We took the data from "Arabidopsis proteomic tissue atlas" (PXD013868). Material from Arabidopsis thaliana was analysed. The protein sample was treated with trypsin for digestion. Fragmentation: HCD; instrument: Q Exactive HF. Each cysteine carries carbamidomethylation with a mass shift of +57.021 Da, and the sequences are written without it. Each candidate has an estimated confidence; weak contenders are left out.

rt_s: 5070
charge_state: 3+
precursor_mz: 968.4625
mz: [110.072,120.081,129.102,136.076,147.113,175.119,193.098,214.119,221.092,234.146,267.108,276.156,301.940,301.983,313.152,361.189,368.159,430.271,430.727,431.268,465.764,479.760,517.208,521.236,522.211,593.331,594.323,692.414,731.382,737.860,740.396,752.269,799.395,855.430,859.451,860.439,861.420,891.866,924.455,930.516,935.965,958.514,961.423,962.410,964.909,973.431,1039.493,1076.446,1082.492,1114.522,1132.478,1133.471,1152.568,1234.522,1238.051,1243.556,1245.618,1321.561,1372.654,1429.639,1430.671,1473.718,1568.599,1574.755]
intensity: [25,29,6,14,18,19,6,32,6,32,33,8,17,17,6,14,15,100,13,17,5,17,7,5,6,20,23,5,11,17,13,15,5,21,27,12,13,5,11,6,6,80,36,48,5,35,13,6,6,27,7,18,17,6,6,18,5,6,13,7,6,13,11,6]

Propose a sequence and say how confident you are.
HETLLHQVPNTGM[+15.9949]WECVDFYPVSK - 0.90

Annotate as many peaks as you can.
- 110.072: imm. H
- 120.081: imm. F
- 129.102: y1-H2O
- 136.076: imm. Y
- 147.113: y1
- 234.146: y2
- 267.108: b2
- 313.152: internal-PNT
- 368.159: b3
- 430.271: y4
- 479.760: b8(2+)
- 517.208: internal-PNTGM[+15.9949]
- 593.331: y5
- 594.323: b5
- 731.382: b6
- 737.860: b13(2+)
- 740.396: y6
- 855.430: y7
- 859.451: b7
- 930.516: a8
- 958.514: b8
- 964.909: y16-NH3(2+)
- 973.431: y16(2+)
- 1082.492: b18(2+)
- 1114.522: y9
- 1152.568: b10-NH3
- 1243.556: y10
- 1429.639: y11
Probably co-isolated: VNFTTGYIDYDKLEEK [z=2] - b2 214.119, y2 276.156, b3 361.189, y8 1039.493, y12 1473.718, y13 1574.755